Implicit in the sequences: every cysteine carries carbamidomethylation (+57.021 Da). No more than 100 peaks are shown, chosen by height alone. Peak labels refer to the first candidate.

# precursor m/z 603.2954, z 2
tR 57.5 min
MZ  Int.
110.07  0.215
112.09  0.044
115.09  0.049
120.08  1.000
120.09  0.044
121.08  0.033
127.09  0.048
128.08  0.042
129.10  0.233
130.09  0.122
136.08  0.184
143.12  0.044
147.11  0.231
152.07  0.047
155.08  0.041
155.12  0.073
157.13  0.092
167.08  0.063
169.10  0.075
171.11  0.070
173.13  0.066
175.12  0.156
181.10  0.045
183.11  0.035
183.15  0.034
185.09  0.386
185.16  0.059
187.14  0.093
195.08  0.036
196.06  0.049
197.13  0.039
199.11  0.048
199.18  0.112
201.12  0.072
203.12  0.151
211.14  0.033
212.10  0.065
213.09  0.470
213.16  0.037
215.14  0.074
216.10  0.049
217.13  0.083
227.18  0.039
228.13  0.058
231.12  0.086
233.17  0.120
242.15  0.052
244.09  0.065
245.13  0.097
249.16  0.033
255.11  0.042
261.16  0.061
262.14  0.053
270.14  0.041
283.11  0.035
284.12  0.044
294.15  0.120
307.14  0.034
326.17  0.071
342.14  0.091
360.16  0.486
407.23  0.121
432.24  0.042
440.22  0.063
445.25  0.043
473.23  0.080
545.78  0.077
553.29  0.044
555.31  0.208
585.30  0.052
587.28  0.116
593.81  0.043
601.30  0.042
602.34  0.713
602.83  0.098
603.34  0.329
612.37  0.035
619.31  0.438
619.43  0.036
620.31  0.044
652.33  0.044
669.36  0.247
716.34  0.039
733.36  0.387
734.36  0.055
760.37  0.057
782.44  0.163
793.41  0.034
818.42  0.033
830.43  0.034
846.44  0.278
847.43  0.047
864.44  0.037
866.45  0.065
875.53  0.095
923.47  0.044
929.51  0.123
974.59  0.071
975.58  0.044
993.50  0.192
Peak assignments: [(147.11, "y1"), (294.15, "y2"), (407.23, "y3"), (619.31, "y5"), (733.36, "y6"), (846.44, "y7"), (993.50, "y8"), (545.78, "y9++"), (213.09, "b2"), (360.16, "b3"), (587.28, "b5"), (129.10, "y1-H2O"), (130.09, "y1-NH3"), (555.31, "y5-CH4SO"), (601.30, "y5-H2O"), (669.36, "y6-CH4SO"), (782.44, "y7-CH4SO"), (929.51, "y8-CH4SO"), (195.08, "b2-H2O"), (342.14, "b3-H2O"), (185.09, "a2"), (212.10, "internal-NP"), (217.13, "internal-PF-CO"), (228.13, "internal-LN"), (233.17, "internal-FL-CO"), (245.13, "internal-PF"), (261.16, "internal-FL"), (326.17, "internal-PDL"), (440.22, "internal-LNPD"), (120.08, "imm F"), (121.08, "imm F isotope"), (620.31, "y5 isotope"), (734.36, "y6 isotope"), (847.43, "y7 isotope")]
Candidates:
1) DPFLNPDLM[+15.9949]K, 99%
PTMs: oxidation on M9; Molecular formula: C54H84N12O17S; Precursor error: -3.0 ppm; Share of listed intensity explained: 56%; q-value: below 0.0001; Order taken from the database: P6-D7

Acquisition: Organisms in this study: Homo sapiens and Mus musculus. Sample details: strain: C57BL/6; material: cerebellum; genotype: wild type; extract: whole tissue lysate (8 M urea); method: Orbitrap Exploris 480. Proteolysis was carried out with trypsin. The fragments were produced by HCD.